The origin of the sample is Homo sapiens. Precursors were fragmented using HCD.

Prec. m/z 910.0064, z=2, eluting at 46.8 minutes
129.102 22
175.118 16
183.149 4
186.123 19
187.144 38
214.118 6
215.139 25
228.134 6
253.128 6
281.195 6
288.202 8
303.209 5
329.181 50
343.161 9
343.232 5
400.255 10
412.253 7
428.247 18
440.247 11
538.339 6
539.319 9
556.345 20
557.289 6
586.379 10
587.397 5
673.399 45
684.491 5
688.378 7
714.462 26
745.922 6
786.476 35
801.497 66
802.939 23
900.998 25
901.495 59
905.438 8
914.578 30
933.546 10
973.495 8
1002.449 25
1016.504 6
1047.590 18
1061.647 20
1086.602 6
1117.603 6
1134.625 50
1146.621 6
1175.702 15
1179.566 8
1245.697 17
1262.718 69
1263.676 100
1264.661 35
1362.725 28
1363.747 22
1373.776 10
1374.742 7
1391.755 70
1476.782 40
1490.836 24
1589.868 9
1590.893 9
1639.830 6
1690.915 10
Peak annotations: 175.118 -> y1; 288.202 -> y2; 673.399 -> y7; 786.476 -> y8; 933.546 -> y9; 1047.590 -> y10; 1134.625 -> y11; 1263.676 -> y12; 1362.725 -> y13; 1476.782 -> y14; 1589.868 -> y15; 1690.915 -> y16; 343.232 -> b3; 556.345 -> b5; 1146.621 -> b10; 1117.603 -> y11-NH3; 440.247 -> b4-NH3; 538.339 -> b5-H2O; 539.319 -> b5-NH3; 1016.504 -> b9-NH3; 900.998 -> precursor-H2O^2+; 901.495 -> precursor-NH3^2+; 186.123 -> internal NV-CO; 187.144 -> internal TL-CO; 214.118 -> internal NV; 215.139 -> internal TL; 228.134 -> internal LN; 329.181 -> internal TLN; 343.161 -> internal NVE; 428.247 -> internal TLNV
Top candidate: KTLNVESNFISGAGILR 99%
Modifications: none; Calculated monoisotopic mass: 1817.9999 Da; Error: -0.9 ppm; Bond coverage: 12 of 16; Protein: Tropomodulin-1 (TMOD1, P28289); Taxon: Homo sapiens; Precursor neutral mass: 1817.998 Da; Order not fixed by the main ion series: S11-I15